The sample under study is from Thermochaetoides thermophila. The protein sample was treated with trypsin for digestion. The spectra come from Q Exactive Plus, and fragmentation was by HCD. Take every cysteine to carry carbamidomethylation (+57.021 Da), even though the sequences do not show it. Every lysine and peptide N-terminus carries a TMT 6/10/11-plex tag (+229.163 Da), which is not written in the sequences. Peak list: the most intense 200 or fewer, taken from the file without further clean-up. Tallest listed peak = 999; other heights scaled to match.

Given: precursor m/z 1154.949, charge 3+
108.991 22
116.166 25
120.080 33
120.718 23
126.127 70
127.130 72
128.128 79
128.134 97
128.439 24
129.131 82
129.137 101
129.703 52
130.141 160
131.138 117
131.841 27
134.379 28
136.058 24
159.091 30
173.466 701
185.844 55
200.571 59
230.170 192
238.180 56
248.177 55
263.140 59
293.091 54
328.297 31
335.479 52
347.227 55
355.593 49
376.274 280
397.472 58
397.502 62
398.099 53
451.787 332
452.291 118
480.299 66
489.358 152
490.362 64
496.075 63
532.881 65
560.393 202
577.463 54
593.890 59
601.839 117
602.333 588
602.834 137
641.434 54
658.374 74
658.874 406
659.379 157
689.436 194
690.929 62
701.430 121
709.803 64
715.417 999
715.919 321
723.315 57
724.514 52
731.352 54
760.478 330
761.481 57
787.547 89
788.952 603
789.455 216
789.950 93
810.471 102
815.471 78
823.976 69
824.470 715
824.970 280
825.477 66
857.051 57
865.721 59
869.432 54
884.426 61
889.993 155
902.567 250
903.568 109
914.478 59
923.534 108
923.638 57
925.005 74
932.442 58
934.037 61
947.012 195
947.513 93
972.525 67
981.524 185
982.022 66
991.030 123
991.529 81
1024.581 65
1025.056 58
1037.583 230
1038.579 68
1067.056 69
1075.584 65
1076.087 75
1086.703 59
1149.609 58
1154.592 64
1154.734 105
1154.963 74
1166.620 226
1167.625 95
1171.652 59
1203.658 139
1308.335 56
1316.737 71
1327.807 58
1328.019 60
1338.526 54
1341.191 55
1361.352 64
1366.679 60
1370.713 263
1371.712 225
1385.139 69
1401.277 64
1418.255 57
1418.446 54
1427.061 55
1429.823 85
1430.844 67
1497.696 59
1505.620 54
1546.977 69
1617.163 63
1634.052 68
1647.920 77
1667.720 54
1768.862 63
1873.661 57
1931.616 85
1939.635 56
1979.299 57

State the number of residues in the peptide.
Residue count: 25.

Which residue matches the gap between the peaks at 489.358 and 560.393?
Taking the difference yields 71.035, in agreement with alanine (A), residue mass 71.037.

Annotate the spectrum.
- 715.417: b9^2+
- 824.470: b11^2+
- 788.952: b10^2+
- 602.333: b7^2+
- 658.874: b8^2+
- 451.787: b4^2+
- 760.478: y5
- 715.919: b9^2+ M+1
- 376.274: y1
- 824.970: b11^2+ M+1
- 1370.713: y10
- 902.567: b4
- 1037.583: y7
- 1166.620: y8
- 1371.712: y10 M+1
- 789.455: b10^2+ M+1
- 560.393: y3
- 947.012: b13^2+
- 689.436: y4
- 230.170: intact tag
- 981.524: b14-18^2+
- 130.141: reporter
- 659.379: b8^2+ M+1
- 889.993: b12^2+
- 489.358: y2
- 1203.658: b7
- 602.834: b7^2+ M+1
- 452.291: b4^2+ M+1
- 131.138: reporter
- 903.568: b4 M+1
- 923.534: y6
- 129.137: reporter
- 128.134: reporter
- 1167.625: y8 M+1
- 789.950: b10^2+ M+2
- 947.513: b13^2+ M+1
- 787.547: b3
- 1429.823: b9
- 129.131: reporter
- 128.128: reporter
- 815.471: b11-18^2+
- 1647.920: b11
- 1076.087: b16^2+ M+1
- 127.130: reporter
- 1316.737: b8
- 126.127: reporter
- 1067.056: b16-17^2+
- 1038.579: y7 M+1
- 982.022: b14-18^2+ M+1
- 825.477: b11^2+ M+2
- 480.299: b5^2+
- 1075.584: b16^2+
- 490.362: y2 M+1
- 761.481: y5 M+1
- 120.080: imm. F

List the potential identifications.
KTVN[Deamidated]GEDILFAMNSLGFENYAEALK - 0.98

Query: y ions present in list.
y1, y2, y3, y4, y5, y6, y7, y8 and y10.

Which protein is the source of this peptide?
Putative transcriptional activator hap3 protein (CTHT_0053940, G0SBK8, Chaetomium thermophilum), residues 104 to 128.

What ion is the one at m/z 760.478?
Ion y5 is the peak at m/z 760.478: the last 5 residues (AEALK), charge 1+.